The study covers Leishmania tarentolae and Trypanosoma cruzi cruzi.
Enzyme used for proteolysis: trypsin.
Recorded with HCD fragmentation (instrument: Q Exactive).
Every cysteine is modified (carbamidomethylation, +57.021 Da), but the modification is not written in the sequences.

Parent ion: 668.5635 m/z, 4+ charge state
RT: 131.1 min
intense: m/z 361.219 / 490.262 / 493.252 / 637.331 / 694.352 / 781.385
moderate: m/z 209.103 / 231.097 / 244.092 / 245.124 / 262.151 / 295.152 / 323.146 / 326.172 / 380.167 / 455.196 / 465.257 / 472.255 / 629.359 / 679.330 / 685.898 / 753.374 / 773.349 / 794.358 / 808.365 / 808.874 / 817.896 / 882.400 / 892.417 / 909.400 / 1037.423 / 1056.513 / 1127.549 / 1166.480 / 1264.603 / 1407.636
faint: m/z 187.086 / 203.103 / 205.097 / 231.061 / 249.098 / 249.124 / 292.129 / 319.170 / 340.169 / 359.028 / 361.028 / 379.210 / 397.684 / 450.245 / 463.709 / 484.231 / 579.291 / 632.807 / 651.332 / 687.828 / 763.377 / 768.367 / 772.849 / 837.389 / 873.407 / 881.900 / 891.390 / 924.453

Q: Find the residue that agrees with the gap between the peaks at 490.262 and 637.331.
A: The spacing comes out at 147.069. That corresponds to phenylalanine (F), residue mass 147.068.

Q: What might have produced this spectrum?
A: AGGHGLWDDQELQHAFQSGFEVSR
Reliability: 99%

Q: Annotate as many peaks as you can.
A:
* 262.151 = y2
* 361.219 = y3
* 490.262 = y4
* 637.331 = y5
* 319.170 = y5++
* 694.352 = y6
* 781.385 = y7
* 1056.513 = y9
* 1127.549 = y10
* 1264.603 = y11
* 632.807 = y11++
* 753.374 = y13++
* 817.896 = y14++
* 323.146 = b4
* 380.167 = b5
* 493.252 = b6
* 679.330 = b7
* 340.169 = b7++
* 794.358 = b8
* 397.684 = b8++
* 455.196 = b9++
* 1166.480 = b11
* 1407.636 = b13
* 772.849 = b14++
* 808.365 = b15++
* 881.900 = b16++
* 245.124 = y2-NH3
* 472.255 = y4-H2O
* 763.377 = y7-H2O
* 892.417 = y8-NH3
* 687.828 = y12-H2O++
* 295.152 = a4
* 465.257 = a6
* 651.332 = a7
* 205.097 = int. GF
* 209.103 = int. HA
* 231.061 = int. DD
* 244.092 = int. DQ
* 292.129 = int. SGF
* 379.210 = int. LQH
* 450.245 = int. LQHA
* 484.231 = int. QHAF
* 773.349 = b14++ iso1
* 808.874 = b15++ iso1
* 882.400 = b16++ iso1